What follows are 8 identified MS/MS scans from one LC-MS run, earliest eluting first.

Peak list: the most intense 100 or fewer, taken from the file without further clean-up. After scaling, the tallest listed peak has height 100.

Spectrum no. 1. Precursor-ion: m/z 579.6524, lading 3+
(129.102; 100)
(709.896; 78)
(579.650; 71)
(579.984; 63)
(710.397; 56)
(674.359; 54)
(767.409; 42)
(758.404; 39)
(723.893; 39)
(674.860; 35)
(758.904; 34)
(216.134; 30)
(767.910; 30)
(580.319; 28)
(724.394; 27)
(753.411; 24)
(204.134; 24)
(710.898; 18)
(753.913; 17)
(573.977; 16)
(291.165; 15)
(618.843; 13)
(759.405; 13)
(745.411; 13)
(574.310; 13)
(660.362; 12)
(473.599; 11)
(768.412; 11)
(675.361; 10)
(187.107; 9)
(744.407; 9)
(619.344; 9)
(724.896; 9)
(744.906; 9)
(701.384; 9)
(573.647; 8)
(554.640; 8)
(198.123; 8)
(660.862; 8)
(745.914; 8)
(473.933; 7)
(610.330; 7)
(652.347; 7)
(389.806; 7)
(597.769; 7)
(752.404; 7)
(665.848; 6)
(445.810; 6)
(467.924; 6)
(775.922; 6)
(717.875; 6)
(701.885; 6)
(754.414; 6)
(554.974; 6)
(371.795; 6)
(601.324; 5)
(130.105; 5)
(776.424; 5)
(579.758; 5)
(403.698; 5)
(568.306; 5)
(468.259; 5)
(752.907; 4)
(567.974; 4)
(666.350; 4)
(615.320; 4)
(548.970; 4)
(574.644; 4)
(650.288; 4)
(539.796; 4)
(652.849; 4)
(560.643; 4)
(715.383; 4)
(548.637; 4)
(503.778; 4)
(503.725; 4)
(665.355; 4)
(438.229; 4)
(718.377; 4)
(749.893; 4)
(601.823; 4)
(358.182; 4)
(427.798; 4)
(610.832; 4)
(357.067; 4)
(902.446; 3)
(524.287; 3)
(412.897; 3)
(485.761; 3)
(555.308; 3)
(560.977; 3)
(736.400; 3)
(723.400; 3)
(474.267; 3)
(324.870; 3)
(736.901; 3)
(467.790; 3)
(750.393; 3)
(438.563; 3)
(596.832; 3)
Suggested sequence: SNRYERLKATQVSKG (prob. 0.99)
Theoretical neutral mass: 1735.9329 Da; Mass error: +1.4 ppm; Intensity explained: 50%; From protein: Gelsolin (GSN, P06396)
Interpreted peaks:
- y2-17, 187.107
- y2, 204.134
- y3, 291.165
- b3, 358.182
- b6^2+, 403.698
- b8^2+, 524.287
- prec-18^3+, 573.647
- prec-17^3+, 573.977
- prec-17^3+ M+1, 574.310
- prec-17^3+ M+2, 574.644
- prec^3+, 579.650
- prec^3+ M+1, 579.984
- prec^3+ M+2, 580.319
- y6-18, 601.324
- b10^2+, 610.330
- b10^2+ M+1, 610.832
- b5, 650.288
- b11-18^2+, 665.355
- b11-17^2+, 665.848
- b11-17^2+ M+1, 666.350
- b11^2+, 674.359
- b11^2+ M+1, 674.860
- b11^2+ M+2, 675.361
- b12-17^2+, 715.383
- b12^2+, 723.893
- b12^2+ M+1, 724.394
- b12^2+ M+2, 724.896
- b13-18^2+, 758.404
- b13-18^2+ M+1, 758.904
- b13-18^2+ M+2, 759.405
- b13^2+, 767.409
- b13^2+ M+1, 767.910
- b13^2+ M+2, 768.412
- b7-17, 902.446

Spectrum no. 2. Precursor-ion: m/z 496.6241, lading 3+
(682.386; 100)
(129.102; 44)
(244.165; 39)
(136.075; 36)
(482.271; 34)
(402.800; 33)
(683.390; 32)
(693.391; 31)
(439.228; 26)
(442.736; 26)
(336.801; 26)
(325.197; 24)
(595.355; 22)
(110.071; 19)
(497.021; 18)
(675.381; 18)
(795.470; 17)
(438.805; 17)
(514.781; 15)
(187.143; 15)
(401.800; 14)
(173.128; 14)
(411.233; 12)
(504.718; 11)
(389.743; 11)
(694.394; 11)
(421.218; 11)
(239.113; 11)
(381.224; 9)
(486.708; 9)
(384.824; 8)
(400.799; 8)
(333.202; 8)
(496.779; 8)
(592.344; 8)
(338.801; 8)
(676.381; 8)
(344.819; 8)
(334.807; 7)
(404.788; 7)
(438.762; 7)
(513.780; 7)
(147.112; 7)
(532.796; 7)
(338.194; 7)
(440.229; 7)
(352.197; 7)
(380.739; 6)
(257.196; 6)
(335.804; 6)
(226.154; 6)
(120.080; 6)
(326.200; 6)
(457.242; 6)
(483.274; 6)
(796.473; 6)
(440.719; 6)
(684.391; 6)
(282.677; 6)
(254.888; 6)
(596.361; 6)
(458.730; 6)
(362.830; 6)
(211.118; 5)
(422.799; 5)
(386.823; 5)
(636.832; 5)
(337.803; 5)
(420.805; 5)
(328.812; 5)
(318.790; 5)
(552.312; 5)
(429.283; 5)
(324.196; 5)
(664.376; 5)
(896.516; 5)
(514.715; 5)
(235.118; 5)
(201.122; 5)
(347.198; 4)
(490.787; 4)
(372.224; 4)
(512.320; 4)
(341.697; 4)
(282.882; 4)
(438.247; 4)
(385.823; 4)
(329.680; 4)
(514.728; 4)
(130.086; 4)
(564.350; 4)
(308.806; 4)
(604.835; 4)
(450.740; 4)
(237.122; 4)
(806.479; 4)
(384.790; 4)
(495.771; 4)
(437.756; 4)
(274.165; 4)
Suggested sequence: KKATYTISITHPK (prob. 0.99)
Theoretical neutral mass: 1486.8508 Da; Mass error: -0.2 ppm; Intensity explained: 54%; From protein: Glutamyl aminopeptidase (ENPEP, Q07075)
Interpreted peaks:
- imm(H), 110.071
- b2^2+, 129.102
- y1-17, 130.086
- imm(Y), 136.075
- y1, 147.112
- internal IS-28, 173.128
- internal IS, 201.122
- internal TH-28, 211.118
- y2-18, 226.154
- internal HP, 235.118
- internal TH, 239.113
- y2, 244.165
- b2, 257.196
- b6-18^2+, 338.194
- y6^2+, 341.697
- b6^2+, 347.198
- internal ITH, 352.197
- y3, 381.224
- b4, 429.283
- internal SITH, 439.228
- internal SITH M+1, 440.229
- y4, 482.271
- y4 M+1, 483.274
- a5, 564.350
- b5, 592.344
- y5, 595.355
- y5 M+1, 596.361
- y6-18, 664.376
- b6-18, 675.381
- b6-18 M+1, 676.381
- y6, 682.386
- y6 M+1, 683.390
- y6 M+2, 684.391
- b6, 693.391
- b6 M+1, 694.394
- y7, 795.470
- y7 M+1, 796.473
- b7, 806.479
- y8, 896.516

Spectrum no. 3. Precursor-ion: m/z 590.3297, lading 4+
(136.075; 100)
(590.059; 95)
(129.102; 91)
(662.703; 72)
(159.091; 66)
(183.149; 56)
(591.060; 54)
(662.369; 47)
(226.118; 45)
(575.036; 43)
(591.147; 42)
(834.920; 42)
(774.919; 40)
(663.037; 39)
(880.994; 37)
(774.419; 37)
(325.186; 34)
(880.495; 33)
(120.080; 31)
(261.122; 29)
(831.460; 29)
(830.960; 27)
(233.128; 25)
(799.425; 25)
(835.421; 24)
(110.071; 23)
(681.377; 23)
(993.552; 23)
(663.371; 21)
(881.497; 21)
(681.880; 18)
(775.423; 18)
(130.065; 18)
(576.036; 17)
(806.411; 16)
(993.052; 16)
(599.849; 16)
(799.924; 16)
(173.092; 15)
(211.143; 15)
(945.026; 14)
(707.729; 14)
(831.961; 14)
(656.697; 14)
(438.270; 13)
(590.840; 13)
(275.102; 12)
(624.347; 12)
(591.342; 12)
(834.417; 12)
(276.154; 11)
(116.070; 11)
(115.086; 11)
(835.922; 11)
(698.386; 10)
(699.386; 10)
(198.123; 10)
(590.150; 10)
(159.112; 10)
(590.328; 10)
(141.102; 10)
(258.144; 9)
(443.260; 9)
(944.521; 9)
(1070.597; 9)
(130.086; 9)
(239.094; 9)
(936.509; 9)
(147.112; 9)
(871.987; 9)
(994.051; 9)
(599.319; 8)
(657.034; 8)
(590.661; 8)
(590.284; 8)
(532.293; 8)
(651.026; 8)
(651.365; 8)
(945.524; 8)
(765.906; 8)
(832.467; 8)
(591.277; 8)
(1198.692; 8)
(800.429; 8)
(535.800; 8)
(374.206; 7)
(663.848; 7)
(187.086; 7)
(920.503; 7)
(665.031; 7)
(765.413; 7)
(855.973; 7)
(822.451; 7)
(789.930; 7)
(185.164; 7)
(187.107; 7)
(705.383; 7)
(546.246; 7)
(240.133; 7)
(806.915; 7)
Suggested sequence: YPIPQVIWYKNGRPLKEEK (prob. 0.99)
Theoretical neutral mass: 2357.2896 Da; Mass error: +0.0 ppm; Intensity explained: 57%; From protein: Cell surface glycoprotein MUC18 (MCAM, P43121)
Interpreted peaks:
- y1-18, 129.102
- y1-17, 130.086
- imm(Y), 136.075
- y1, 147.112
- imm(W), 159.091
- a2, 233.128
- y2-18, 258.144
- b2, 261.122
- y2, 276.154
- internal PQV, 325.186
- b3, 374.206
- internal IPQV, 438.270
- y9^2+, 535.800
- prec^4+, 590.328
- b5, 599.319
- y10^2+, 599.849
- internal PQVIW, 624.347
- y16^3+, 662.369
- y16^3+ M+1, 662.703
- y16^3+ M+2, 663.037
- y16^3+ M+3, 663.371
- y11^2+, 681.377
- y11^2+ M+1, 681.880
- b6, 698.386
- y12-18^2+, 765.413
- y12-17^2+, 765.906
- y12^2+, 774.419
- y12^2+ M+1, 774.919
- y12^2+ M+2, 775.423
- b13-18^2+, 799.425
- b13-18^2+ M+1, 799.924
- b13-18^2+ M+2, 800.429
- y13-17^2+, 822.451
- y13^2+, 830.960
- y13^2+ M+1, 831.460
- y13^2+ M+2, 831.961
- y13^2+ M+3, 832.467
- y14-17^2+, 871.987
- y14^2+, 880.495
- y14^2+ M+1, 880.994
- y14^2+ M+2, 881.497
- y15^2+, 944.521
- y15^2+ M+1, 945.026
- y15^2+ M+2, 945.524
- y16^2+, 993.052
- y16^2+ M+1, 993.552
- y16^2+ M+2, 994.051
- y9, 1070.597
- y10, 1198.692

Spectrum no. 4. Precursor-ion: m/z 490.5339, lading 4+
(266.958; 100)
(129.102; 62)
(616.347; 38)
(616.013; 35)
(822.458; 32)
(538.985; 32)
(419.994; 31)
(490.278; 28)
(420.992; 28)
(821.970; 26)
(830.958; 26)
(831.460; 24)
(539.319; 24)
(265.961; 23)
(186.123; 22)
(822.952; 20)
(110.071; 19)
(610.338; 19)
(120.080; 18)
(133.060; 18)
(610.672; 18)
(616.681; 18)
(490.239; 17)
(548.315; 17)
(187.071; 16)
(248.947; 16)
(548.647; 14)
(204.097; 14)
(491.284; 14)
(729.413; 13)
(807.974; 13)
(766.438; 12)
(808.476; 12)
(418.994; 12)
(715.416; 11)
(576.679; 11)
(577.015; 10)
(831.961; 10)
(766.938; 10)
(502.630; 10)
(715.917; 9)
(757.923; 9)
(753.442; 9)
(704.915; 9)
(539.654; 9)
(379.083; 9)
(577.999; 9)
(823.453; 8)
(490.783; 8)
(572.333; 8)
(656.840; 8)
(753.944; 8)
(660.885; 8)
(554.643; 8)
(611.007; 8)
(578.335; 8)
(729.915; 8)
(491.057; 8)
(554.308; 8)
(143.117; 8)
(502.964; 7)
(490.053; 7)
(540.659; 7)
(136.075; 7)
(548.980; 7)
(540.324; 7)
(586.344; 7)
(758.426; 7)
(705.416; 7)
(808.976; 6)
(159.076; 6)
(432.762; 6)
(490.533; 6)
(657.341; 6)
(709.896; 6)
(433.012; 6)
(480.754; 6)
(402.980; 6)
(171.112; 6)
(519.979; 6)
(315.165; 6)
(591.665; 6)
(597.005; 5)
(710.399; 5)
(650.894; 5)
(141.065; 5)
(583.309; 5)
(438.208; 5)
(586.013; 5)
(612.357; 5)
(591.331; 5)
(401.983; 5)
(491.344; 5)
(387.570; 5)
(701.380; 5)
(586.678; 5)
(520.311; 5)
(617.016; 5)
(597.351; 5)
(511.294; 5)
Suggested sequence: IGKELEELRARLLPHAN (prob. 0.99)
Theoretical neutral mass: 1958.1061 Da; Mass error: +0.2 ppm; Intensity explained: 29%; From protein: Apolipoprotein A-IV (APOA4, P06727)
Interpreted peaks:
- imm(H), 110.071
- y1, 133.060
- a2, 143.117
- b2, 171.112
- y2-17, 187.071
- y2, 204.097
- internal GKE, 315.165
- y10^3+, 387.570
- y4, 438.208
- prec^4+, 490.533
- prec^4+ M+1, 490.783
- y13^3+, 511.294
- y14^3+, 554.308
- y14^3+ M+1, 554.643
- b15^3+, 586.013
- b15^3+ M+1, 586.344
- b15^3+ M+2, 586.678
- y15^3+, 597.005
- y16^3+, 616.013
- y16^3+ M+1, 616.347
- y16^3+ M+2, 616.681
- y16^3+ M+3, 617.016
- y12-17^2+, 701.380
- b12^2+, 704.915
- b12^2+ M+1, 705.416
- y12^2+, 709.896
- y12^2+ M+1, 710.399
- y13-17^2+, 757.923
- y13-17^2+ M+1, 758.426
- y13^2+, 766.438
- y13^2+ M+1, 766.938
- y14^2+, 830.958
- y14^2+ M+1, 831.460
- y14^2+ M+2, 831.961

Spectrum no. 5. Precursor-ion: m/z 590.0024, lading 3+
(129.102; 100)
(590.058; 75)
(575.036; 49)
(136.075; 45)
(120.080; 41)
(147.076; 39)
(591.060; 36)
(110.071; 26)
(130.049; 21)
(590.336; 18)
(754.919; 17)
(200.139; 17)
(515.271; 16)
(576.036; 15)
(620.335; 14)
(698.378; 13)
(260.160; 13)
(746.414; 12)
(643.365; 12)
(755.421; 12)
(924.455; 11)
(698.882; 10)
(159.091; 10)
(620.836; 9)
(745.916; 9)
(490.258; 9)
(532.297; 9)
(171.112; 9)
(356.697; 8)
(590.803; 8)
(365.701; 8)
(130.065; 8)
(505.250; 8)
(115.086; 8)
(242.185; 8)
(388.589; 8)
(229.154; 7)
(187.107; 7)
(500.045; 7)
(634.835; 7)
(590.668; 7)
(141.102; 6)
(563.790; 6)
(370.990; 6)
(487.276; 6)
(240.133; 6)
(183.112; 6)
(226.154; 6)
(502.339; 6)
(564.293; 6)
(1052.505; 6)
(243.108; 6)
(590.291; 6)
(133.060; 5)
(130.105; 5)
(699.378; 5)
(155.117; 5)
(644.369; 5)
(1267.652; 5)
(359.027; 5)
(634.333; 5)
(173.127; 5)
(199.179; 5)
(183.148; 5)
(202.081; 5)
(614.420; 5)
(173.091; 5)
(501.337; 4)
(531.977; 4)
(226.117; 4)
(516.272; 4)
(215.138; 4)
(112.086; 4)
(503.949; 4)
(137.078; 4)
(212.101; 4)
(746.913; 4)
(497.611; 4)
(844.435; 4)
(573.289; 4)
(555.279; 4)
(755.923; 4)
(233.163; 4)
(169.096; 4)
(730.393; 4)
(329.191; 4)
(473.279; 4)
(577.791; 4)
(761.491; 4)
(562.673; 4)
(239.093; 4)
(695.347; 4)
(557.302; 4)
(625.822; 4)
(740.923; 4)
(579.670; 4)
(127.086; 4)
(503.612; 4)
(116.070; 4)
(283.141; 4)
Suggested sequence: RATWKSNYFLKIIQ (prob. 0.99)
Theoretical neutral mass: 1766.9832 Da; Mass error: +1.2 ppm; Intensity explained: 37%
Interpreted peaks:
- imm(R-17), 112.086
- imm(F), 120.080
- y1-17, 130.049
- imm(Y), 136.075
- imm(Y) M+1, 137.078
- y1, 147.076
- imm(W), 159.091
- y2, 260.160
- b3, 329.191
- b6-18^2+, 356.697
- b6^2+, 365.701
- a4, 487.276
- y4, 501.337
- internal FLKI, 502.339
- b4, 515.271
- b4 M+1, 516.272
- b9^2+, 577.791
- y5, 614.420
- b10-17^2+, 625.822
- b10^2+, 634.333
- b10^2+ M+1, 634.835
- b5, 643.365
- b5 M+1, 644.369
- b11^2+, 698.378
- b11^2+ M+1, 698.882
- b11^2+ M+2, 699.378
- b6, 730.393
- b12-18^2+, 745.916
- b12-17^2+, 746.414
- b12-17^2+ M+1, 746.913
- b12^2+, 754.919
- b12^2+ M+1, 755.421
- b12^2+ M+2, 755.923
- y6, 761.491
- b7, 844.435
- b10, 1267.652

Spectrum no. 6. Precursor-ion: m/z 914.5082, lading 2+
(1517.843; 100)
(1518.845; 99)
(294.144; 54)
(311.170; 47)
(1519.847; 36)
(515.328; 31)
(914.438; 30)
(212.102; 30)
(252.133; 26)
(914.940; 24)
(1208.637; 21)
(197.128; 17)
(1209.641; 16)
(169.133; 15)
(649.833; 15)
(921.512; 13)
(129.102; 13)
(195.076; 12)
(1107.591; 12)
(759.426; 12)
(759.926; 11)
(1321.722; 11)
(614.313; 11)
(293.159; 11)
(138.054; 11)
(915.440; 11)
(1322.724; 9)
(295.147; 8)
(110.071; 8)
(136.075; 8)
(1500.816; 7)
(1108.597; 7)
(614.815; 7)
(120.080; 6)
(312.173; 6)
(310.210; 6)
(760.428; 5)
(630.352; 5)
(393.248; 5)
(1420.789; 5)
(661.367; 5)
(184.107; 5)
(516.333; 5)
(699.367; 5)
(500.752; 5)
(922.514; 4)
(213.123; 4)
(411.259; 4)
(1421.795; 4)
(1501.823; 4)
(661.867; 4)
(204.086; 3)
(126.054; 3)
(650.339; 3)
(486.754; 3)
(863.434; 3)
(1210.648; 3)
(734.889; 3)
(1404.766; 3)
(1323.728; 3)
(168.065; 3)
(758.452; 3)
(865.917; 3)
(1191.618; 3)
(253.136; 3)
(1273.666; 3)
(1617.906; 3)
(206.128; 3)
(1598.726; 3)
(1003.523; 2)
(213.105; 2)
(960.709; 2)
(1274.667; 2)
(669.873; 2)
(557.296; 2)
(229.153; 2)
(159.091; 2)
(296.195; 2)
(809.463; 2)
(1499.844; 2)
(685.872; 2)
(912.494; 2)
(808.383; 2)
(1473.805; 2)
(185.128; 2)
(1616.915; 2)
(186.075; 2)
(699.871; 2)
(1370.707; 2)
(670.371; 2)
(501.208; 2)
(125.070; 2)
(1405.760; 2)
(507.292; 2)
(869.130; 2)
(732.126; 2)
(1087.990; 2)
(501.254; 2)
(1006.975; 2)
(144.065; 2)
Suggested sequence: NPVPVITWYKDNRLL (prob. 0.99)
Theoretical neutral mass: 1827.0043 Da; Mass error: -1.3 ppm; Intensity explained: 72%; From protein: Hemicentin-1 (HMCN1, Q96RW7)
Interpreted peaks:
- imm(Y), 136.075
- imm(W), 159.091
- internal PV-28, 169.133
- a2, 184.107
- b2-17, 195.076
- internal PV, 197.128
- b2, 212.102
- b2 M+1, 213.105
- b3-18, 293.159
- b3-17, 294.144
- b3-17 M+1, 295.147
- internal VPV, 296.195
- internal PVI, 310.210
- b3, 311.170
- b3 M+1, 312.173
- internal PVPV, 393.248
- internal PVIT, 411.259
- b5, 507.292
- y4, 515.328
- y4 M+1, 516.333
- y5, 630.352
- y10^2+, 661.367
- y10^2+ M+1, 661.867
- y6, 758.452
- y12^2+, 759.426
- y12^2+ M+1, 759.926
- y12^2+ M+2, 760.428
- y7, 921.512
- y7 M+1, 922.514
- y8, 1107.591
- y8 M+1, 1108.597
- y9-17, 1191.618
- y9, 1208.637
- y9 M+1, 1209.641
- y9 M+2, 1210.648
- y10, 1321.722
- y10 M+1, 1322.724
- y10 M+2, 1323.728
- y11, 1420.789
- y11 M+1, 1421.795
- y12-18, 1499.844
- y12-17, 1500.816
- y12-17 M+1, 1501.823
- y12, 1517.843
- y12 M+1, 1518.845
- y12 M+2, 1519.847
- y13, 1616.915
- y13 M+1, 1617.906

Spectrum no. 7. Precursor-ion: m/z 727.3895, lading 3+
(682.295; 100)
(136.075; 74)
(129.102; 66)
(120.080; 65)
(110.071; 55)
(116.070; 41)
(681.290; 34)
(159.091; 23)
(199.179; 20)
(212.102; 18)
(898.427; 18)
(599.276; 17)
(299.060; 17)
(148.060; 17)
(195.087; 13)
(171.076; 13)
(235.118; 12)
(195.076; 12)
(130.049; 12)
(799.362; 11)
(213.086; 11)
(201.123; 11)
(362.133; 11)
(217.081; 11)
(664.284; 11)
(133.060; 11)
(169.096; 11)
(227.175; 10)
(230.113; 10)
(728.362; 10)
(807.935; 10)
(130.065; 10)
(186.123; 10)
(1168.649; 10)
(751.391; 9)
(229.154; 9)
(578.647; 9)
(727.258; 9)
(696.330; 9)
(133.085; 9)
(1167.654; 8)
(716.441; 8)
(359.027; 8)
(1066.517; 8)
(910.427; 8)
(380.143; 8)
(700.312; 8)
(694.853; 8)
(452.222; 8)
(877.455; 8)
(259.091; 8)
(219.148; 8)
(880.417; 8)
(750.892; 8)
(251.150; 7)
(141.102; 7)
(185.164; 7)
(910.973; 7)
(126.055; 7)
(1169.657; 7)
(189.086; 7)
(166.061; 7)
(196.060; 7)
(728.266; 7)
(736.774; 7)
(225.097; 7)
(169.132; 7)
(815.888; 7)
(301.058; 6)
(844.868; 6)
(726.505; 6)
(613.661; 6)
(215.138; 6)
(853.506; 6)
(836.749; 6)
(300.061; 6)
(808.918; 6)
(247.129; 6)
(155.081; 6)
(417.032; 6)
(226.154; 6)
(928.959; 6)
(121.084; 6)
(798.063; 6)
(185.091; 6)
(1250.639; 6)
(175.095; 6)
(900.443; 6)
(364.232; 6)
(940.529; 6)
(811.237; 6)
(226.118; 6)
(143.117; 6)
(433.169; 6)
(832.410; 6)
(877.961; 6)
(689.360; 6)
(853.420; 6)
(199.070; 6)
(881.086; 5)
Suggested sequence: ESYAGKYVPAIAHLIHSLNP (prob. 0.90)
Theoretical neutral mass: 2179.1426 Da; Mass error: +1.9 ppm; Intensity explained: 30%; From protein: Probable serine carboxypeptidase CPVL (CPVL, Q9H3G5)
Interpreted peaks:
- imm(H), 110.071
- y1, 116.070
- imm(Y), 136.075
- a2, 189.086
- b2-18, 199.070
- y2-18, 212.102
- y2-17, 213.086
- b2, 217.081
- y2, 230.113
- b3-18, 362.133
- internal HLI, 364.232
- b3, 380.143
- b4-18, 433.169
- internal HSLN, 452.222
- b14^2+, 750.892
- b14^2+ M+1, 751.391
- b7, 799.362
- b8-18, 880.417
- b8, 898.427
- b17-17^2+, 910.973
- b10, 1066.517
- y11-18, 1167.654
- y11-17, 1168.649
- y11-17 M+1, 1169.657
- b12, 1250.639

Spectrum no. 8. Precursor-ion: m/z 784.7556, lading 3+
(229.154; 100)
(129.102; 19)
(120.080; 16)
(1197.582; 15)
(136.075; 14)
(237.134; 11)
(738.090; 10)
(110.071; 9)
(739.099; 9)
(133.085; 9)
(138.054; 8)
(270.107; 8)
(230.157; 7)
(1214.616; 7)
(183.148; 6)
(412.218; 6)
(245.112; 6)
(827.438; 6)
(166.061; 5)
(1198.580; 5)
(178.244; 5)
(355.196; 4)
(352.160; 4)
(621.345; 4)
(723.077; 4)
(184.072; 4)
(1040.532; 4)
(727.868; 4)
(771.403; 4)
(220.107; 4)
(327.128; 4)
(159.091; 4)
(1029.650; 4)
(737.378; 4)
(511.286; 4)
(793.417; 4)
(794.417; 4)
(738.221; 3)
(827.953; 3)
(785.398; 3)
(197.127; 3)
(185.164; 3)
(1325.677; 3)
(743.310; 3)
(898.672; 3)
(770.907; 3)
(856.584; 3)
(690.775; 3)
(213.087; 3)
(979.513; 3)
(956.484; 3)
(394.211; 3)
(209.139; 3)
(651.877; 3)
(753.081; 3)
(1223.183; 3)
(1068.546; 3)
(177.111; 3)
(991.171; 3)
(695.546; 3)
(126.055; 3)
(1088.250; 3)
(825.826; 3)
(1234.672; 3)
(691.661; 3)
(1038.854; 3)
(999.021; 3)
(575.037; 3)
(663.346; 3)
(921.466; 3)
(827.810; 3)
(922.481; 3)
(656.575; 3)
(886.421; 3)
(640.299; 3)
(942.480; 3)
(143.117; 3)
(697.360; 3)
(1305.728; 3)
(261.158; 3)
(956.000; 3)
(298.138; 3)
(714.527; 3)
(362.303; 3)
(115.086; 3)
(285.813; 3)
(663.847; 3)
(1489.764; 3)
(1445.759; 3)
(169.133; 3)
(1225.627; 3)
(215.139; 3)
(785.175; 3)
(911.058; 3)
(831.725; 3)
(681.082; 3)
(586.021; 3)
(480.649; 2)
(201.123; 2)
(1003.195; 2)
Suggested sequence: VHDIRWNFEKFLVGPDGIPI (prob. 0.90)
Theoretical neutral mass: 2351.2426 Da; Mass error: +1.0 ppm; Intensity explained: 40%; From protein: Glutathione peroxidase 3 (GPX3, P22352)
Interpreted peaks:
- imm(H), 110.071
- imm(F), 120.080
- imm(W), 159.091
- a2, 209.139
- y2, 229.154
- y2 M+1, 230.157
- b2, 237.134
- internal GPD, 270.107
- internal GPDG, 327.128
- b3, 352.160
- b5, 621.345
- b10^2+, 663.346
- b10^2+ M+1, 663.847
- b11-18^2+, 727.868
- b12^2+, 793.417
- b7, 921.466
- b8, 1068.546
- b9, 1197.582
- b9 M+1, 1198.580
- b10, 1325.677

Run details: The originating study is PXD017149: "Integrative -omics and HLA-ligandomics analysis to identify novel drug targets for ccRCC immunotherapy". The sample is from Homo sapiens. Recorded for this sample: material: tumor tissue; clinical group: clear cell renal cell carcinoma; extract: HLA class II peptides (Tü39 and L243 immunoprecipitation). Prep note: protease digestion skipped. Spectra from LTQ Orbitrap, fragmentation method HCD.